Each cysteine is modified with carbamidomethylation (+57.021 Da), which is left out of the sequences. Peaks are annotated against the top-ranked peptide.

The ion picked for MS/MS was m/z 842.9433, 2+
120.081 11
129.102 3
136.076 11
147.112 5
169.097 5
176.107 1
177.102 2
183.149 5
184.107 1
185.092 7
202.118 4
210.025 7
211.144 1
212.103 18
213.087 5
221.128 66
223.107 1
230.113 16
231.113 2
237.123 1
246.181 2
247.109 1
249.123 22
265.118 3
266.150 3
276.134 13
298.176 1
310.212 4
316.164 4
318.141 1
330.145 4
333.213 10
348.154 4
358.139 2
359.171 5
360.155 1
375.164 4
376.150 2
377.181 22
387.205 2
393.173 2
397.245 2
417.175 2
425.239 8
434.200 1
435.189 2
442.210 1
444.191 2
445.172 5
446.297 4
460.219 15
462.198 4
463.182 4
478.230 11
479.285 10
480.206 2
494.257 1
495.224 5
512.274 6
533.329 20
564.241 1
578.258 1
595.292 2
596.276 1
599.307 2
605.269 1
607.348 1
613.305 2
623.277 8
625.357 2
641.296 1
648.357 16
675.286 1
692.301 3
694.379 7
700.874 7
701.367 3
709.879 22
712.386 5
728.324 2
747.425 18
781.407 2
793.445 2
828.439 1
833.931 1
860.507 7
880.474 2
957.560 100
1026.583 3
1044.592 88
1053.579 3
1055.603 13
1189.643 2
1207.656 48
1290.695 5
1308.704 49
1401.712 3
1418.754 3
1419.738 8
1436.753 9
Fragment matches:
| m/z | ion |
|---|---|
| 120.081 | imm(F) |
| 129.102 | y1-H2O+ |
| 136.076 | imm(Y) |
| 147.112 | y1+ |
| 183.149 | int. PI-CO |
| 185.092 | int. SP |
| 202.118 | int. QT-CO |
| 211.144 | int. PI |
| 212.103 | int. QT-H2O |
| 221.128 | a2+ |
| 230.113 | int. QT |
| 231.113 | b2-H2O+ |
| 237.123 | int. TY-CO |
| 246.181 | y2+ |
| 247.109 | int. TY-H2O |
| 249.123 | b2+ |
| 265.118 | int. TY |
| 276.134 | int. FQ |
| 298.176 | int. SPI |
| 310.212 | int. PIV |
| 330.145 | int. YSP-H2O |
| 333.213 | y3+ |
| 348.154 | int. YSP |
| 359.171 | b3-H2O+ |
| 360.155 | b3-NH3+ |
| 375.164 | int. QTY-H2O |
| 377.181 | b3+ |
| 393.173 | int. QTY |
| 397.245 | int. SPIV |
| 425.239 | int. PIVD |
| 446.297 | y4+ |
| 460.219 | b4-H2O+ |
| 478.230 | b4+ |
| 479.285 | y9++ |
| 480.206 | int. QTYS |
| 512.274 | int. PIVDS |
| 533.329 | y5+ |
| 623.277 | b5-H2O+ |
| 625.357 | int. PIVDSL |
| 641.296 | b5+ |
| 648.357 | y6+ |
| 709.879 | y13-H2O++ |
| 728.324 | b6+ |
| 747.425 | y7+ |
| 833.931 | precursor-H2O++ |
| 860.507 | y8+ |
| 957.560 | y9+ |
| 1026.583 | y10-H2O+ |
| 1044.592 | y10+ |
| 1189.643 | y11-H2O+ |
| 1207.656 | y11+ |
| 1290.695 | y12-H2O+ |
| 1308.704 | y12+ |
| 1418.754 | y13-H2O+ |
| 1419.738 | y13-NH3+ |
| 1436.753 | y13+ |
Ranking: {"TFQTYSPIVDSLSVK": 0.99}
Modified residues: none
Chemical formula: C77H121N17O25
Calculated monoisotopic mass: 1683.8720 Da
Precursor error: +0.1 ppm
Backbone bonds with an ion: 13 of 14
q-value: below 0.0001
Protein: Large ribosomal subunit protein bL19 (rplS, Q9HXQ2)
Protein positions: 74-88
Organism: Pseudomonas aeruginosa
Neutral mass: 1683.872 Da
Order taken from the database: T1-F2

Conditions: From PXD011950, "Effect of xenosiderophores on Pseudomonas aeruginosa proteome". The analysed material came from Pseudomonas aeruginosa PAO1. The sample: strain: PAO1; material: cell lysate; medium: iron-starvation medium. Digestion was done with trypsin. MS/MS acquired on Q Exactive.